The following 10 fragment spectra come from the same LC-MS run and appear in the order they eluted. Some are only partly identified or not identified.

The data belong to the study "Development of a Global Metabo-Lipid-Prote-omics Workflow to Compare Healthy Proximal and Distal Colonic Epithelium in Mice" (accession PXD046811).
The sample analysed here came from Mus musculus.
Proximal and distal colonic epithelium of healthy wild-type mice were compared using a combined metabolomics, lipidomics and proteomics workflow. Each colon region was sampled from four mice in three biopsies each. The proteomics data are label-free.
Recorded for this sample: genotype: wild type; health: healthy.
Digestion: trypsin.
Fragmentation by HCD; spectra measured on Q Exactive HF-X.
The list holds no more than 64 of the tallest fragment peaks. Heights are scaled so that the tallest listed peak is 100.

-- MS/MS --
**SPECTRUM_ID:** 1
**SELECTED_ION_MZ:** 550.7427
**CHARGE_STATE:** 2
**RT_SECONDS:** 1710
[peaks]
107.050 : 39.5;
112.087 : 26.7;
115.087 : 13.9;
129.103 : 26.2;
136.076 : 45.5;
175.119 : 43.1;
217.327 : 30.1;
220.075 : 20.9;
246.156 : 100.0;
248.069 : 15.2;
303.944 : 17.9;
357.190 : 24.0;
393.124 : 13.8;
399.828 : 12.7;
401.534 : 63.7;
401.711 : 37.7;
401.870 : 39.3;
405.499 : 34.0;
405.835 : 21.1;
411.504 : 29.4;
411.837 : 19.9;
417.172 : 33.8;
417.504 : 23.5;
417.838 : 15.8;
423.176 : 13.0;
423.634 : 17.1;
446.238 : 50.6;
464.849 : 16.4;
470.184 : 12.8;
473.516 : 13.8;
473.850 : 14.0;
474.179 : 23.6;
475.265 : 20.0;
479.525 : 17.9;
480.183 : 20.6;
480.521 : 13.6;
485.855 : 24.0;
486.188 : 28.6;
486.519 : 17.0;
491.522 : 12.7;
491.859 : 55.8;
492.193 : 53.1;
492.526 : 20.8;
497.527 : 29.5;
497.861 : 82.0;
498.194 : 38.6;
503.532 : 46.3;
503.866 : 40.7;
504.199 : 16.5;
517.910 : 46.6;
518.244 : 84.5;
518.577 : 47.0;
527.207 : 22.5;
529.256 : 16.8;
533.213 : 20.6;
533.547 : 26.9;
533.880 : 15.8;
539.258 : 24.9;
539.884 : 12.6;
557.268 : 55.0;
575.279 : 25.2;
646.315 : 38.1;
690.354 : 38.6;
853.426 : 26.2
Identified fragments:
- 175.119: y1 +R
- 475.265: y5
- 690.354: y7 +SQ
- 853.426: y8 +Y
- 248.069: b2 +C[Carbamidomethyl]S
- 393.124: b3-H2O
- 220.075: a2
- 112.087: R-NH3 immonium
- 136.076: Y immonium
Peptide: C[Carbamidomethyl]SYSQGSVGR [probable, 90%]

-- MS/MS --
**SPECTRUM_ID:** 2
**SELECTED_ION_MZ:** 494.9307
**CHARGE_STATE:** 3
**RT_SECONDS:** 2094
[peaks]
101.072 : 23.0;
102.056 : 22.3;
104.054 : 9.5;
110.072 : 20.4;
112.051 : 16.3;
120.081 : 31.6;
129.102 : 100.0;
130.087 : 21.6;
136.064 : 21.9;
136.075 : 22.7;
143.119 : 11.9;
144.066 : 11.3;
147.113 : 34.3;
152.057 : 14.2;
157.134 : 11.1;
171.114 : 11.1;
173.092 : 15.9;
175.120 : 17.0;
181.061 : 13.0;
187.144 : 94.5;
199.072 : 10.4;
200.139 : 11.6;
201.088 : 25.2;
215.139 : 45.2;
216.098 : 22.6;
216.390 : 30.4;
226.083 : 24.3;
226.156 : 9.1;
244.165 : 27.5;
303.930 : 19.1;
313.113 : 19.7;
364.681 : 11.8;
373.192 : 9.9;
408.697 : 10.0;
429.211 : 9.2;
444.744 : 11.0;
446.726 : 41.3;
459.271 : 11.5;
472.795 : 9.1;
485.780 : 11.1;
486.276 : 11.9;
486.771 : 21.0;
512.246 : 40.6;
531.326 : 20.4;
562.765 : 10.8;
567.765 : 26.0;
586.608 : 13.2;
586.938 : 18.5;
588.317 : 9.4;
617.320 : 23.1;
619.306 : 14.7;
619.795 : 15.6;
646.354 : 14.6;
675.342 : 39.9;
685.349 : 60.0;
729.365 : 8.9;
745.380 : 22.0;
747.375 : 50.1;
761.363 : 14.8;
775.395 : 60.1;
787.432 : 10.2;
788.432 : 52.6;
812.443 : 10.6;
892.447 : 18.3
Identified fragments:
- 147.113: y1 +K
- 812.443: y7
- 685.349: y12²⁺
- 171.114: b2 +LG
- 364.681: b7²⁺
- 562.765: b10²⁺ +HQM
- 619.306: b11²⁺ +L
- 129.102: y1-H2O
- 130.087: y1-NH3
- 143.119: a2
- 101.072: Q immonium
- 102.056: E immonium
- 104.054: M immonium
- 110.072: H immonium
Peptide: LGEENKGHQMLVK [probable, 90%]

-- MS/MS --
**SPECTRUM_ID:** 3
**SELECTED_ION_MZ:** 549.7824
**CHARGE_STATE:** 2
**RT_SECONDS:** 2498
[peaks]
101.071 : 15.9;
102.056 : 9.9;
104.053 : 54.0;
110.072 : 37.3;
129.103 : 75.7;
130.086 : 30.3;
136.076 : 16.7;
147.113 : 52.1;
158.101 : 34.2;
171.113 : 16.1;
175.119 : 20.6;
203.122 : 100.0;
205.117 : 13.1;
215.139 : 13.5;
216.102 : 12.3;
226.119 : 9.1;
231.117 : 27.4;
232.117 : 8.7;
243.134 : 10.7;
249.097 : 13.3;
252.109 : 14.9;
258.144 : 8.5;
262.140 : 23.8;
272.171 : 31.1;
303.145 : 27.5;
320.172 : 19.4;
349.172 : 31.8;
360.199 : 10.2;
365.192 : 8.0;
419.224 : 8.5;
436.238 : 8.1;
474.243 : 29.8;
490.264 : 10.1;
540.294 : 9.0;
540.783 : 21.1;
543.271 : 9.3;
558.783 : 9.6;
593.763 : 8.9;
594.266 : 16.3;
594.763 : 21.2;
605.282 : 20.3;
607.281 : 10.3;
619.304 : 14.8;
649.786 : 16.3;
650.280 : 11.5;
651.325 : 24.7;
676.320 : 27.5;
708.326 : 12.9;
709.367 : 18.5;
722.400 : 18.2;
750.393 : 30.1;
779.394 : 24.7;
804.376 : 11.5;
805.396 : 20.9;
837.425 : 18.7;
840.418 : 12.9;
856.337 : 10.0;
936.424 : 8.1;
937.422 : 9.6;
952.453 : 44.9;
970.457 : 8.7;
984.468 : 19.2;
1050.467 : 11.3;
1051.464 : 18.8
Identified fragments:
- 147.113: y1 +K
- 262.140: y2 +D
- 349.172: y3 +S
- 779.394: y7
- 320.172: b2 +YR
- 651.325: b5 +PSF
- 750.393: b6 +V
- 837.425: b7 +S
- 952.453: b8 +D
- 129.103: y1-H2O
- 130.086: y1-NH3
- 303.145: b2-NH3
- 722.400: a6
- 540.783: precursor-H2O²⁺
- 136.076: Y immonium
Peptide: YRPSFVSDK [secure, 99%]

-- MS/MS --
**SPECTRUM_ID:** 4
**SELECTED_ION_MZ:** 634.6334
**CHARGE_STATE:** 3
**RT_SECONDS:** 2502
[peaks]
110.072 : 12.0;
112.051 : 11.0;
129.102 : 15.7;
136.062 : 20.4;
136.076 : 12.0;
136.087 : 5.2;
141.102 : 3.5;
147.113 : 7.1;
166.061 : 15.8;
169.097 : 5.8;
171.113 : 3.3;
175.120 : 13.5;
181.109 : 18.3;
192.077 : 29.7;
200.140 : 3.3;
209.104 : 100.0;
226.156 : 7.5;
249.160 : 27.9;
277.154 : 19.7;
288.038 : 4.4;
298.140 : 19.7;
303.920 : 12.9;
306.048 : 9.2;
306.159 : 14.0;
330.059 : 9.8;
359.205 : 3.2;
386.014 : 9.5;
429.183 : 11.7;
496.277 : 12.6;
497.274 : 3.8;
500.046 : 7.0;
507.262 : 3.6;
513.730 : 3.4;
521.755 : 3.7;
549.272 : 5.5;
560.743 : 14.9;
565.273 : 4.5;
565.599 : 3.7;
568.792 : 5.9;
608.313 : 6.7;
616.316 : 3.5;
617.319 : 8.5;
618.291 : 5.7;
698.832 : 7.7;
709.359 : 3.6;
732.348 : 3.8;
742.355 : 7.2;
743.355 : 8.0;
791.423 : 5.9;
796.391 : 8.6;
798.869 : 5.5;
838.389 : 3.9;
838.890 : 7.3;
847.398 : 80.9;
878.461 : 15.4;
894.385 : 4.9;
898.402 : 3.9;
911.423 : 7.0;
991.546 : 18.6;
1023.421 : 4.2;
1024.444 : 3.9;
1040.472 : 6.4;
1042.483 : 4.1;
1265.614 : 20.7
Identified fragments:
- 175.120: y1 +R
- 507.262: y4 +FAN
- 608.313: y5 +T
- 709.359: y6 +T
- 796.391: y7 +S
- 911.423: y8 +D
- 1040.472: y9 +E
- 1265.614: y11 +PK
- 698.832: y12²⁺ +M
- 798.869: y14²⁺ +AE
- 847.398: y15²⁺ +P
- 209.104: b2 +AH
- 306.159: b3 +P
- 894.385: y8-NH3
- 1023.421: y9-NH3
- 838.389: y15-H2O²⁺
- 838.890: y15-NH3²⁺
- 181.109: a2
- 141.102: internal PA-CO
- 169.097: internal PA
- 226.156: internal PK
- 298.140: internal PAE
- 429.183: internal PAEM
- 110.072: H immonium
Peptide: AHPAEMPKEDSTTFANR [secure, 99%]

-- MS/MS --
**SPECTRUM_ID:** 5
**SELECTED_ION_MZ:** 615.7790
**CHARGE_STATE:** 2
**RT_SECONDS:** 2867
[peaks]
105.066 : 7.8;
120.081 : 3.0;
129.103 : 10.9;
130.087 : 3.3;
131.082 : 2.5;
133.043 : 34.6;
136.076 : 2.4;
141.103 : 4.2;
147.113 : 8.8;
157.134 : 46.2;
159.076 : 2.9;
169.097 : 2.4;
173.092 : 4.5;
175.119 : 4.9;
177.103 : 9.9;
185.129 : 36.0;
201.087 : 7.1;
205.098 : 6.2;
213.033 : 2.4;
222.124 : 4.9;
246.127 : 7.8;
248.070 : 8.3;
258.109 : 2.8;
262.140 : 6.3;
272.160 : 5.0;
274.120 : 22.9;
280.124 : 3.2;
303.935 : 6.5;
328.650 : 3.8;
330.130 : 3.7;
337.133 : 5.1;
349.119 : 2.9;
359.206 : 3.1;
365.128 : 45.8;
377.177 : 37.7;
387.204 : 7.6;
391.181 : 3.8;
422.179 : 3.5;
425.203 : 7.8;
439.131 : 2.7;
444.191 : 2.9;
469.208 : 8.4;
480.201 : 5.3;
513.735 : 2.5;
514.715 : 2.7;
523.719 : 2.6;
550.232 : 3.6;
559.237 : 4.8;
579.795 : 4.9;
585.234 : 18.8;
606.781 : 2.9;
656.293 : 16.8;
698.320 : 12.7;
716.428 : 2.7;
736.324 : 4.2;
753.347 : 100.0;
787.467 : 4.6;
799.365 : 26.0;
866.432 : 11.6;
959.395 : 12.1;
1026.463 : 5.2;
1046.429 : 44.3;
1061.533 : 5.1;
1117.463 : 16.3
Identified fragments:
- 147.113: y1 +K
- 262.140: y2 +D
- 425.203: y3 +Y
- 585.234: y4 +C[Carbamidomethyl]
- 698.320: y5 +L
- 799.365: y6 +T
- 959.395: y7 +C[Carbamidomethyl]
- 480.201: y7²⁺
- 1046.429: y8 +S
- 523.719: y8²⁺
- 1117.463: y9 +A
- 559.237: y9²⁺
- 185.129: b2 +LA
- 272.160: b3 +S
- 129.103: y1-H2O
- 130.087: y1-NH3
- 391.181: y6-H2O²⁺
- 514.715: y8-H2O²⁺
- 550.232: y9-H2O²⁺
- 157.134: a2
- 349.119: internal SC[Carbamidomethyl]T
- 439.131: internal C[Carbamidomethyl]YD
- 133.043: C(cam) immonium
- 136.076: Y immonium
Peptide: LASC[Carbamidomethyl]TLC[Carbamidomethyl]YDK [secure, 99%]
Apparently also in the isolation window: GFC[Carbamidomethyl]LPPHC[Carbamidomethyl]SR, charge 2, m/z 615.78; its peaks: y1 175.119, b2 205.098, b3 365.128, y3 422.179, y5 656.293, y6 753.347, y7 866.432, y8 1026.463

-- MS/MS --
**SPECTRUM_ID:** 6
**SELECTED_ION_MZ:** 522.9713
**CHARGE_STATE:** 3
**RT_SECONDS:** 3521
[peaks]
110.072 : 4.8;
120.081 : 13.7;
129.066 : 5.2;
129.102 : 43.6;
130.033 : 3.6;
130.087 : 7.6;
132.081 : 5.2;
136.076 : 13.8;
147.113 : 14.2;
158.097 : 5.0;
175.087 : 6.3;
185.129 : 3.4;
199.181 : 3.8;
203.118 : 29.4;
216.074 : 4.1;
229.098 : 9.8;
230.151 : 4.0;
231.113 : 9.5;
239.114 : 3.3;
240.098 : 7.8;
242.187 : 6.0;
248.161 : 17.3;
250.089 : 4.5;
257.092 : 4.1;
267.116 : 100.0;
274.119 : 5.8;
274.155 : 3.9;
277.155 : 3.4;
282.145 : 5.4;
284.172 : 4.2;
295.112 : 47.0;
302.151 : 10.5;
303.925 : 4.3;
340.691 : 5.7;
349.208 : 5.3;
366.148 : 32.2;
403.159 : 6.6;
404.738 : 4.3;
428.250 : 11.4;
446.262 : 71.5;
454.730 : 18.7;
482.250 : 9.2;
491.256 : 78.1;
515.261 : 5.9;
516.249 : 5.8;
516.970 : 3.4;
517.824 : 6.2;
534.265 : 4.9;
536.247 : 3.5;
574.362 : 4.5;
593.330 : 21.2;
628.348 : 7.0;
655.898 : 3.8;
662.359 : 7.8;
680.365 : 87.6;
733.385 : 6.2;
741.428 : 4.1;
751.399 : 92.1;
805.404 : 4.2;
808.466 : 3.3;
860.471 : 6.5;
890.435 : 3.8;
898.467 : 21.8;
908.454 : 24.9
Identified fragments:
- 147.113: y1 +K
- 284.172: y2 +H
- 680.365: y6
- 340.691: y6²⁺
- 808.466: y7 +K
- 404.738: y7²⁺
- 517.824: y9²⁺ +IL
- 574.362: y10²⁺ +I
- 655.898: y11²⁺ +Y
- 129.102: y1-H2O
- 130.087: y1-NH3
- 662.359: y6-H2O
- 239.114: b2-H2O
- 240.098: b2-NH3
- 403.159: b3-NH3
- 515.261: b4-H2O
- 516.249: b4-NH3
- 628.348: b5-H2O
- 741.428: b6-H2O
- 516.970: precursor-H2O³⁺
- 534.265: internal PGEIH
- 110.072: H immonium
- 136.076: Y immonium
Peptide: QQYIILKPGEIHK [secure, 99%]
Apparently also in the isolation window: M[Oxidation]FASFPTTK, charge 2, m/z 523.25; its peaks: y2 248.161, b2 295.112, y3 349.208, b3 366.148, y4 446.262, y5 593.330, y7 751.399, y8 898.467

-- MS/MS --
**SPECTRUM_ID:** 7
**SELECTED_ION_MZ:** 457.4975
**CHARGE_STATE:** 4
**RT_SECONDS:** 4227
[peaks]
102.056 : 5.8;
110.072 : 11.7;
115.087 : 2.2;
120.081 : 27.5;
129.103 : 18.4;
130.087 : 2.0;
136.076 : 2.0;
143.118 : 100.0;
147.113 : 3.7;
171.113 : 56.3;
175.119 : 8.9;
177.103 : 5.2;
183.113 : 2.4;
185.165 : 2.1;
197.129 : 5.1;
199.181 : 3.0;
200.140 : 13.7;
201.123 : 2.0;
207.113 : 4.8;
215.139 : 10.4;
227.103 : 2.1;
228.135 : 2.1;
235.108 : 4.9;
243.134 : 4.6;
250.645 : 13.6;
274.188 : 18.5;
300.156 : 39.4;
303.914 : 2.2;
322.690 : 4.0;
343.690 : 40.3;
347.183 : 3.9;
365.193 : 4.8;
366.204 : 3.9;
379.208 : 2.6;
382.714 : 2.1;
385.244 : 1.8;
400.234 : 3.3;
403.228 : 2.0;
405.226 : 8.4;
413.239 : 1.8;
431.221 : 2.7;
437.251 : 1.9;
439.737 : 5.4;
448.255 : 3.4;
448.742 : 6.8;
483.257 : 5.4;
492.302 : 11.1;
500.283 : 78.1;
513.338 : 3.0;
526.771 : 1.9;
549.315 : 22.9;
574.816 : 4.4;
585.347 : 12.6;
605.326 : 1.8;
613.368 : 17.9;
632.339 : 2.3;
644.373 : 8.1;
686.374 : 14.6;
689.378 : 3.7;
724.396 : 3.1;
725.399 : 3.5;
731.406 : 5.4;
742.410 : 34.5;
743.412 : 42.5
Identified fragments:
- 147.113: y1 +K
- 183.113: y5³⁺
- 644.373: y6 +P
- 322.690: y6²⁺
- 731.406: y7 +S
- 366.204: y7²⁺
- 439.737: y8²⁺ +F
- 483.257: y9²⁺ +S
- 526.771: y10²⁺ +S
- 171.113: b2 +GL
- 513.338: b5 +KLT
- 129.103: y1-H2O
- 130.087: y1-NH3
- 431.221: y8-NH3²⁺
- 143.118: a2
- 120.081: F immonium
Peptide: GLKLTFDSSFSPNTGKK [secure, 99%]

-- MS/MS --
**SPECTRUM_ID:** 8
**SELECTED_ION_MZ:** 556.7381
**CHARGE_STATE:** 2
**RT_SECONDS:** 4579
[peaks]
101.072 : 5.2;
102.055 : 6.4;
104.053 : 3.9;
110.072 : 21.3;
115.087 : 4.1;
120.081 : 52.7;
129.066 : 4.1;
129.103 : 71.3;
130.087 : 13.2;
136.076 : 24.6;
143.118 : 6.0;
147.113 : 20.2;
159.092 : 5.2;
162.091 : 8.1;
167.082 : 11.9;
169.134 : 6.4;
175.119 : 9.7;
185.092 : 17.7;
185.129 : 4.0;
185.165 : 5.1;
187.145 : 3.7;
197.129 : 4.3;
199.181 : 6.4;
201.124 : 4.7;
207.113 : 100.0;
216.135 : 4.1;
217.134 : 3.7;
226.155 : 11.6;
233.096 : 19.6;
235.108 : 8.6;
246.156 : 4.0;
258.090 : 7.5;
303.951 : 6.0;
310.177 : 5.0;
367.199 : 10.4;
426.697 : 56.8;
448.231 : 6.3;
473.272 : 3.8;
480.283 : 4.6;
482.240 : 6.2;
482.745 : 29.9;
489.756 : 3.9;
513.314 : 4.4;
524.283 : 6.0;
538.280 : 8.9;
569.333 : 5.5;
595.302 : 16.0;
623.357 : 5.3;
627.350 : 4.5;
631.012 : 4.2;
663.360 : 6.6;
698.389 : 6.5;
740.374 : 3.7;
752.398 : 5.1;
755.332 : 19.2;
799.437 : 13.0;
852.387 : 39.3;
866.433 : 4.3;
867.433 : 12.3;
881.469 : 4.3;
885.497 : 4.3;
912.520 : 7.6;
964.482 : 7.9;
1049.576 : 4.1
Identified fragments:
- 175.119: y1 +R
- 448.231: y3 +C[Carbamidomethyl]L
- 595.302: y4 +F
- 755.332: y5 +C[Carbamidomethyl]
- 852.387: y6 +P
- 426.697: y6²⁺
- 102.055: a1
- 233.096: a2
- 104.053: M immonium
- 120.081: F immonium
Peptide: EMPC[Carbamidomethyl]FC[Carbamidomethyl]LR [secure, 99%]
Apparently also in the isolation window: SFPKDDASKPVHLTAFLGYK, charge 4, m/z 556.05; its peaks: y1 147.113, b2 235.108, y2 310.177, y3 367.199, y4 480.283, y5 627.350, y6 698.389, y7 799.437, y8 912.520, y9 1049.576

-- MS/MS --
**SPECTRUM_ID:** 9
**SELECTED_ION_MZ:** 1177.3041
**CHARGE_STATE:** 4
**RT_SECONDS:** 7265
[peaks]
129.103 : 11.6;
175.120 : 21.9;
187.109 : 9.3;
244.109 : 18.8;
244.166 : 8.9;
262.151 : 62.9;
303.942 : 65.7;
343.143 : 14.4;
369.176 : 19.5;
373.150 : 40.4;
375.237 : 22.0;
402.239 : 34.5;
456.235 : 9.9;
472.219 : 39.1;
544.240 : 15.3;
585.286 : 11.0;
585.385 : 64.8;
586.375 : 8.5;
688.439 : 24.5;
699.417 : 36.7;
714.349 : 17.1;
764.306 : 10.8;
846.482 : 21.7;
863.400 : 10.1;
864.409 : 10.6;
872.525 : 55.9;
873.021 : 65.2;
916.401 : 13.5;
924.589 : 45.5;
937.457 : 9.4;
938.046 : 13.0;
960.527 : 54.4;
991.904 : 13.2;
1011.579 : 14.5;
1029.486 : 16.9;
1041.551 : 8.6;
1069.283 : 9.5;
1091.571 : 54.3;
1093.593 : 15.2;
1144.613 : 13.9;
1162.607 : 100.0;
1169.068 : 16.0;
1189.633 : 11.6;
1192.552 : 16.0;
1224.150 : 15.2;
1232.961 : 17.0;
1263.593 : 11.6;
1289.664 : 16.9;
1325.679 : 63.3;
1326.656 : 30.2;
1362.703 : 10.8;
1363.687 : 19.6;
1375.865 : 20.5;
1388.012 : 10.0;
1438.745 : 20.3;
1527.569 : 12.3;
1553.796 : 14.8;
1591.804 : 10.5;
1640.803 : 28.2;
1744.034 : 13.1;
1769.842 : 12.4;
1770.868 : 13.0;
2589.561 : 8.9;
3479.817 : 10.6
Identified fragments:
- 402.239: y4
- 924.589: y9
- 1375.865: y13
- 688.439: y13²⁺
- 1744.034: y17
- 872.525: y17²⁺
- 938.046: y18²⁺ +M
- 1011.579: y19²⁺ +F
- 1362.703: y24²⁺
- 1527.569: b12
- 764.306: b12²⁺
- 991.904: b16²⁺
- 129.103: y1-H2O
- 187.109: y2-NH3
- 343.143: internal PMN
- 369.176: internal PAAE
- 873.021: y17²⁺ 13C
Peptide: NSKFEEC[Carbamidomethyl]C[Carbamidomethyl]QENTPMNIFMC[Carbamidomethyl]TYFMPAAEPLQLPAIKLPTGK [uncertain, 60%] or other [uncertain, 40%]

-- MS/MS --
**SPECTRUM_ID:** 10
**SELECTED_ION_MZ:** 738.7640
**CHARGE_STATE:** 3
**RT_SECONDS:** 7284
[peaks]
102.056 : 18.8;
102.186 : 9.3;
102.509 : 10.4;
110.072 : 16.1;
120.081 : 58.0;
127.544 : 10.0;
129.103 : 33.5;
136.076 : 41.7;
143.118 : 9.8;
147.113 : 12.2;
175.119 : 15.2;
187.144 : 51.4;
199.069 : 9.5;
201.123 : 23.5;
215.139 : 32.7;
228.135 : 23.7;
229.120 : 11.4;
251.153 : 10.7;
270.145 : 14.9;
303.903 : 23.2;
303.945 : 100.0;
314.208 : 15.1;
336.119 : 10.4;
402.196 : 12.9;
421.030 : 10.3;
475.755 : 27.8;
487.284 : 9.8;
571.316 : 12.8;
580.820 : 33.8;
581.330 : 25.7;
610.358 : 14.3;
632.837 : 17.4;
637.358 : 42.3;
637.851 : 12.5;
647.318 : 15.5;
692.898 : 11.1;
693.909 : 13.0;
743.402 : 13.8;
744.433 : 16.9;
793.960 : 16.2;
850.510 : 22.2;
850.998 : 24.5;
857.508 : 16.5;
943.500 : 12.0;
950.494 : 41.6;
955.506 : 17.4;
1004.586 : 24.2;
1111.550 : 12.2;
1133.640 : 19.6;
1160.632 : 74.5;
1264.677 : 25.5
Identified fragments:
- 175.119: y1 +R
- 950.494: y8
- 475.755: y8²⁺
- 1160.632: y10 +PL
- 580.820: y10²⁺
- 637.358: y11²⁺ +L
- 693.909: y12²⁺ +L
- 793.960: y14²⁺ +LS
- 850.510: y15²⁺ +L
- 402.196: b4
- 270.145: b3-H2O
- 610.358: b6-H2O
- 314.208: internal LLS
- 110.072: H immonium
- 120.081: F immonium
Peptide: SSINILLSLLPLPHHFGTVR [probable, 90%]